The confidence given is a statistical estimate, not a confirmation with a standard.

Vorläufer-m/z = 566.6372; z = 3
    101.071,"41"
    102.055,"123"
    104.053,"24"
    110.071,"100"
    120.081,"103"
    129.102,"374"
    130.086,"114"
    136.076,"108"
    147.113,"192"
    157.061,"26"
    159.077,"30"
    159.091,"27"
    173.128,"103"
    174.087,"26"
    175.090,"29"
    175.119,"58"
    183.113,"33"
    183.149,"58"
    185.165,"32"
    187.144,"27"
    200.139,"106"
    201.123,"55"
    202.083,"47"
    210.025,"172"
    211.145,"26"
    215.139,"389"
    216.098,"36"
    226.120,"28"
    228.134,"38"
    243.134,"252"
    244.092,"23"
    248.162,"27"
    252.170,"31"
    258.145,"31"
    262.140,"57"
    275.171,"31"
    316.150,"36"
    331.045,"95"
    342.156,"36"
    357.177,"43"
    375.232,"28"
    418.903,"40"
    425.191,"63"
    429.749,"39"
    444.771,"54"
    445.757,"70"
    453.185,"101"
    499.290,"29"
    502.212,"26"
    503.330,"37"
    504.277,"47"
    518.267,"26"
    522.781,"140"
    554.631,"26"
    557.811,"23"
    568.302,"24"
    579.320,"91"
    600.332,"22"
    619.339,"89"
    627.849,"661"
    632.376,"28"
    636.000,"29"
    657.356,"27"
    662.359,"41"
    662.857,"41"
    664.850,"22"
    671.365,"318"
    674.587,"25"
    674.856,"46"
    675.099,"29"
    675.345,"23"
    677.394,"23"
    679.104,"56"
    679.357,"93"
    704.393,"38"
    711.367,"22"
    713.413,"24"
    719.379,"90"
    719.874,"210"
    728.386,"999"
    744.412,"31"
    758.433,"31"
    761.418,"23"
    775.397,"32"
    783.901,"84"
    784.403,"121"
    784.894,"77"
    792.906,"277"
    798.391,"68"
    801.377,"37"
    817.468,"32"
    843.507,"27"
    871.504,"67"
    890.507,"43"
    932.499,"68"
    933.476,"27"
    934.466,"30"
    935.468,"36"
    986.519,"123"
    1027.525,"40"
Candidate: LENSPLGEALRSGQAR
How sure: very strong
Other contenders: none found
PTMs: none; Molecular formula: C70H120N24O25; Calculated monoisotopic mass: 1696.8856 Da; Precursor error: +2.4 ppm; Matched intensity: 53%; Bond coverage: 10 of 15; From protein: OCIA domain-containing protein 1 (OCIAD1, Q9NX40); Precursor neutral mass: 1696.890 Da
Peak annotations: 728.39 -> y14++, 627.85 -> y12++, 215.14 -> a2+, 671.37 -> y13++, 792.91 -> y15++, 243.13 -> b2+, 719.87 -> y14-NH3++, 522.78 -> y10++, 102.06 -> imm(E), 784.40 -> y15-H2O++ isotope, 579.32 -> y11++, 719.38 -> y14-H2O++, 619.34 -> y12-NH3++, 783.90 -> y15-H2O++, 183.15 -> internal PL-CO, 175.12 -> y1+, 202.08 -> internal NS, 357.18 -> b3+, 101.07 -> imm(Q), 662.86 -> y13-H2O++ isotope, 662.36 -> y13-H2O++, 1027.53 -> y10-NH3+, 429.75 -> y8++, 216.10 -> internal EN-CO, 174.09 -> internal NS-CO, 211.15 -> internal PL, 518.27 -> y5+, 244.09 -> internal EN, 711.37 -> b7+

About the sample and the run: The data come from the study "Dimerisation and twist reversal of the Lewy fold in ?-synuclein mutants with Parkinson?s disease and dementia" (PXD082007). Origin (species): Homo sapiens. Sample conditions: material: brain; extract: sarkosyl-insoluble fraction; clinical group: Parkinson's disease; method: label-free LC-MS/MS, Q Exactive Plus. The sample was digested using trypsin. Peptide fragmentation: HCD.